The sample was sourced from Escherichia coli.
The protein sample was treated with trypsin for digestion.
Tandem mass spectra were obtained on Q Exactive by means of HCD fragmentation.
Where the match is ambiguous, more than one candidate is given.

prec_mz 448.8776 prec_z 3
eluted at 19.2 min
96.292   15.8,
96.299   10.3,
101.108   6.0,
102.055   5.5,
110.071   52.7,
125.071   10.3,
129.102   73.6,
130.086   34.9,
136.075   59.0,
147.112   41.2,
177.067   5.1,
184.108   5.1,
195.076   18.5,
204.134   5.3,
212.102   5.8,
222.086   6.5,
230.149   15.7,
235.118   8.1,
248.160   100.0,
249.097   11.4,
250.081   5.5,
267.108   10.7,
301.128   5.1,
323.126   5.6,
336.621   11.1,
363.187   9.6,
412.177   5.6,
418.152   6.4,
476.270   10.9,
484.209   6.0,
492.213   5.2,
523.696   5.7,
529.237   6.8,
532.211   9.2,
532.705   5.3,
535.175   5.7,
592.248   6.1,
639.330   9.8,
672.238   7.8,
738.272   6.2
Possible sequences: {"NPNNEHYLDTK": "very strong, 99%"}
Chemical formula: C57H85N17O21 | Matched intensity: 77% | Bonds covered: 6 of 10 | Organism: Escherichia coli | Measured neutral mass: 1343.611 Da
Peak identities: y1 = 147.112, y2 = 248.160, y3 = 363.187, y4 = 476.270, y5 = 639.330, b2 = 212.102, y1-H2O = 129.102, y1-NH3 = 130.086, y2-H2O = 230.149, b2-NH3 = 195.076, a2 = 184.108, internal-EH-H2O = 249.097, internal-EH = 267.108, internal-HY = 301.128, internal-HYLD = 529.237, internal-PNNEH = 592.248, imm(K) = 101.108, imm(E) = 102.055, imm(H) = 110.071, imm(Y) = 136.075